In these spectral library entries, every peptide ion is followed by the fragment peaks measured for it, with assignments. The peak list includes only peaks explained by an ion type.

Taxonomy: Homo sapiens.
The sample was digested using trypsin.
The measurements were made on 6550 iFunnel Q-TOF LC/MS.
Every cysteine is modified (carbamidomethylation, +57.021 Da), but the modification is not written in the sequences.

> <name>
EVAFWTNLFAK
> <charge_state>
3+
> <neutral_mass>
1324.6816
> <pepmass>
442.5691
Peak	mz	Rel. Int.	assignment
1	120.0796	545	immonium F
2	129.1006	494	y1-H2O
3	130.0839	738	y1-NH3
4	159.0904	776	immonium W
5	183.1116	1000	y3++
6	201.1222	678	a2
7	211.1066	240	b2-H2O
8	229.1196	282	b2
9	288.1333	363	int WT
10	300.1549	309	b3
11	347.1940	224	y6++
12	365.2163	583	y3
13	440.2380	341	y7++
14	446.2386	204	int NLFA
15	447.2261	195	b4
16	478.2992	849	y4
17	504.7650	474	y8-H2O++
18	505.2665	529	y8-NH3++
19	540.2887	225	y9-H2O++
20	575.3117	380	y5-NH3
21	592.3442	766	y5
22	676.3661	228	y6-NH3
23	693.3924	747	y6
24	879.4717	279	y7
END
Posterior probability: 0.99

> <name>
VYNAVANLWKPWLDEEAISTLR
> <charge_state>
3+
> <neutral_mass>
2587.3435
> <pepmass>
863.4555
Peak	mz	Rel. Int.	assignment
1	159.0911	691	immonium W
2	175.1165	494	y1
3	235.1394	554	a2
4	263.1359	295	b2
5	285.1531	464	int NAV
6	448.2139	701	b4
7	485.2449	467	int ANLW
8	573.8022	621	y10++
9	589.3629	461	y5
10	618.3215	827	b6
11	715.3642	823	y12++
12	779.4163	372	y13++
13	857.7711	672	parent-NH3+++
14	928.9998	1000	y15++
15	986.0289	351	y16++
16	1021.5373	835	y17++
17	1071.0627	601	y18++
18	1106.6024	392	y19++
19	1163.6182	719	y20++
20	1429.7244	794	y12
END
Posterior probability: 0.99